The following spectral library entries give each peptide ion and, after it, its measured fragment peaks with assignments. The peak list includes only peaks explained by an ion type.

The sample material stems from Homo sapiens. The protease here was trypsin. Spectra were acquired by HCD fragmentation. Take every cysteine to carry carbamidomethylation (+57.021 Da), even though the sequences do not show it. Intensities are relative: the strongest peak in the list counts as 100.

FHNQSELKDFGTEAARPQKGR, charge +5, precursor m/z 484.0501
120.08[15] [F immonium]
257.14[5] [a2+]
285.14[29] [b2+]
399.18[5] [b3+]
406.75[34] [y7++]
433.75[8] [y8-NH3++]
442.27[100] [y8++]
448.22[5] [int KDFG]
480.45[10] [prec-H2O^5]
480.65[24] [prec-NH3^5]
480.85[18] [prec-NH3^5 isotope]
481.05[11] [prec-NH3^5 2nd isotope]
497.78[21] [y9-H2O++]
506.79[61] [y9++]
527.24[6] [b4+]
550.26[8] [b9++]
557.31[9] [y10++]
576.82[6] [y11-H2O++]
585.35[10] [y5+]
585.82[5] [y11++]
650.35[6] [y12-H2O++]
652.31[7] [b11++]
693.83[6] [b12-H2O++]
707.87[8] [y13-H2O++]
716.87[6] [y13++]
743.31[7] [b6+]
856.40[9] [b7+]
Probability correct: 99%

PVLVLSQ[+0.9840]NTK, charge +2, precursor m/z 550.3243
129.10[13] [y1-H2O+]
130.09[4] [y1-NH3+]
147.11[7] [y1+]
169.13[100] [a2+]
185.17[8] [int VL-CO]
197.13[75] [b2+]
213.16[9] [int VL]
248.16[5] [y2+]
310.21[36] [b3+]
345.18[5] [y3-NH3+]
362.20[14] [y3+]
381.29[8] [a4+]
409.28[11] [b4+]
491.25[7] [y4+]
561.25[3] [y5-NH3+]
578.28[31] [y5+]
673.35[4] [y6-H2O+]
674.34[4] [y6-NH3+]
691.36[50] [y6+]
790.43[44] [y7+]
885.51[4] [y8-H2O+]
903.52[87] [y8+]
1002.59[17] [y9+]
Probability correct: 98%

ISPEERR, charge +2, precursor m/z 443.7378
112.09[3] [R-NH3 immonium]
157.11[2] [y1-H2O+]
173.13[20] [a2+]
175.12[40] [y1+]
199.11[5] [int PE-CO]
201.12[12] [b2+]
227.10[11] [int PE]
313.21[9] [y2-H2O+]
331.22[25] [y2+]
334.67[4] [y5-H2O++]
335.17[30] [y5-NH3++]
343.68[100] [y5++]
356.14[14] [int PEE]
378.19[3] [y6-H2O++]
387.20[43] [y6++]
434.73[13] [prec-H2O++]
460.26[6] [y3+]
512.24[7] [int PEER]
572.28[6] [y4-NH3+]
669.33[12] [y5-NH3+]
686.36[14] [y5+]
712.36[5] [b6+]
756.36[4] [y6-NH3+]
Probability correct: 90%
Could also be: LSPEERR, probability 10%

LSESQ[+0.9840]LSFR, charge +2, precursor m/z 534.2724
84.04[7] [E-H2O immonium]
86.10[100] [L/I immonium]
102.06[13] [E immonium]
120.08[10] [F immonium]
173.13[19] [a2+]
175.12[8] [y1+]
183.11[12] [b2-H2O+]
189.09[5] [int SE-CO]
199.07[7] [int SE-H2O]
201.12[17] [b2+]
217.08[13] [int SE]
312.16[4] [b3-H2O+]
322.19[6] [y2+]
409.22[10] [y3+]
522.30[12] [y4+]
651.35[5] [y5+]
738.38[22] [y6+]
867.42[15] [y7+]
954.45[19] [y8+]
Probability correct: 99%